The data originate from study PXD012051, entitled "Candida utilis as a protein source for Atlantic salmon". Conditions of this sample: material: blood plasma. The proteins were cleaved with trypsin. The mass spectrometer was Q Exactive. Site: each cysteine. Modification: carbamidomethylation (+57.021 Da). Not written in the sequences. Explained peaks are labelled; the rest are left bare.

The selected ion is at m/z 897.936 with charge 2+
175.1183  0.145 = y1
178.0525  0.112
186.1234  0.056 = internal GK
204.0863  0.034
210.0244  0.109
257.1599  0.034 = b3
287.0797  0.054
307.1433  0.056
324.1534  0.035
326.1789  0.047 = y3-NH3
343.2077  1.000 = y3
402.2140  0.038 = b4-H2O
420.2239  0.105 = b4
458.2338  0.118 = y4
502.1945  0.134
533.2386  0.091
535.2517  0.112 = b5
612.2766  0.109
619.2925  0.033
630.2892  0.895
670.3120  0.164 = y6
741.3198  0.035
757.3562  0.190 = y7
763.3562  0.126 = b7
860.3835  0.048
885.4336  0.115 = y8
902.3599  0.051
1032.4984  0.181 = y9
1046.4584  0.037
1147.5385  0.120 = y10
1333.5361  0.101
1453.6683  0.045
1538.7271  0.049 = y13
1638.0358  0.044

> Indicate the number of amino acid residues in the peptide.
16 residues.

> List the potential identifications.
* AGKYDLDFKSPDDPAR (confidence 0.99)

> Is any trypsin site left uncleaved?
2, namely after K3 and K9.

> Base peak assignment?
The ion y3 accounts for m/z 343.2077: the last 3 residues (PAR), charge 1+.

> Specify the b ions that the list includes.
b3, b4, b5 and b7.